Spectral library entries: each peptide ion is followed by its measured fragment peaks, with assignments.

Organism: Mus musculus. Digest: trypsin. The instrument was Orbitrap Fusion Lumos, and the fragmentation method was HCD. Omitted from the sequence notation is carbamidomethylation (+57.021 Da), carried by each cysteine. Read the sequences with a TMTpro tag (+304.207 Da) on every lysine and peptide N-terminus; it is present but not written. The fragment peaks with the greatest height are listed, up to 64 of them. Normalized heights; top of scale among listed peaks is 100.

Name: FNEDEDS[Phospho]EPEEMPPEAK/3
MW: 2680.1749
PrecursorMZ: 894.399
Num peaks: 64
110.071 6
175.119 7
178.371 22
195.113 6 internal PP
199.107 35 internal EP-CO
217.082 6 internal ED-CO
227.102 66 internal EP
230.170 12
233.180 10
241.081 6 internal EE-H2O
245.076 10 internal ED
259.092 7 internal EE
286.103 5
298.139 5 internal PEA
305.214 19 intact tag
314.097 5
323.225 7
324.155 12 internal PPE
328.150 5
338.135 8 internal EPE-H2O
356.145 51 internal EPE
374.730 54 y4 2+
376.251 8
388.287 8
395.192 6 internal PPEA
423.256 100 y5 2+
451.320 32 y1
452.282 13 b1
489.337 6
522.357 51 y2
525.843 7
552.277 5
566.326 11 b2
612.769 8
617.763 9
618.377 20
623.312 8
626.767 13
651.398 38 y3
670.337 5
685.365 6
689.414 24
691.386 7
695.367 14 b3
714.922 5
715.422 6
748.452 64 y4
798.279 6
810.394 36 b4
823.394 6
831.441 4
845.504 87 y5
939.436 22 b5
976.548 5 y6
1000.467 9
1054.462 20 b6
1099.534 6
1123.484 22 b7-H3PO4
1136.580 10
1224.529 9
1234.515 6
1252.526 64 b8-H3PO4
1301.611 7
1607.664 7 b11-H3PO4
ID confidence: near certain

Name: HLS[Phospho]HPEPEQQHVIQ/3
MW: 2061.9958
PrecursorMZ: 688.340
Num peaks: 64
110.071 37 immonium H
111.044 4
112.051 6
136.062 14
147.076 10 y1
152.057 100
153.041 3
178.372 3
179.093 3
190.061 3
199.108 4
209.139 2
221.103 3
227.103 8
230.170 3
237.135 3
248.078 5
248.194 2
260.160 6 y2
305.214 6 intact tag
312.049 4
330.060 3
355.161 4 internal PEQ
367.225 10
381.223 6 b4-H3PO4 2+
388.288 3
414.279 2 a1
442.273 9 b1
451.320 3
480.272 7
483.220 5 internal PEQQ
494.270 17 b6-H3PO4 2+
496.288 2 y4
521.266 5
526.941 11
536.273 11
548.372 3
555.357 6 b2
562.315 3
569.297 2
572.384 7
592.284 3
607.318 13 y5-NH3
615.831 3
620.278 6 internal PEQQH
624.379 7 b3-H3PO4
671.347 20 b9-H3PO4 2+
679.860 8
691.353 2
709.315 3 internal PEPEQQ
719.346 6 internal PEQQHV
721.379 6
726.369 4
733.443 5
735.376 43 y6-NH3
744.382 2
744.882 3
761.437 14 b4-H3PO4
784.865 2
789.908 2
803.904 2 b11-H3PO4 2+
832.428 2
978.501 3 y8
987.531 8 b6-H3PO4
ID confidence: near certain

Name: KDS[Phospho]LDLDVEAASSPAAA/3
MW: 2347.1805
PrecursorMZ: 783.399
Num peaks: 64
141.102 20 internal PA-CO
143.082 6 y2-H2O
161.092 6 y2
169.097 44 internal PA
171.113 6
181.097 15
185.092 6 internal SP
199.108 8
222.124 11
229.118 7 internal LD
230.170 9
240.134 23 internal PAA
256.129 11 internal SPA
265.155 5
280.166 8
305.214 20 intact tag
329.182 32 y4
388.288 24
420.242 6
426.776 15 b2 2+
459.934 6
461.285 7 b3-H3PO4 2+
461.305 11
463.255 11
484.289 9
517.828 11 b4-H3PO4 2+
530.362 10
541.802 20
545.335 6
575.341 21 b5-H3PO4 2+
605.832 10
624.330 37 b5 2+
627.415 5
631.883 8 b6-H3PO4 2+
665.658 9
670.353 19
678.866 9
680.872 13 b6 2+
688.896 7
689.397 61 b7-H3PO4 2+
698.402 13
710.452 5
737.885 15
738.385 100 b7 2+
738.932 24 b8-H3PO4 2+
773.922 6
779.387 7
787.420 5
787.919 42 b8 2+
802.951 5
803.452 48 b9-H3PO4 2+
812.456 6
838.970 26 b10-H3PO4 2+
843.909 12
851.939 6
852.440 52 b9 2+
874.489 8 b11-H3PO4 2+
887.425 6
887.958 20 b10 2+
908.999 9
923.476 7 b11 2+
943.510 6
957.986 5 b12-H2O 2+
992.498 7
ID confidence: near certain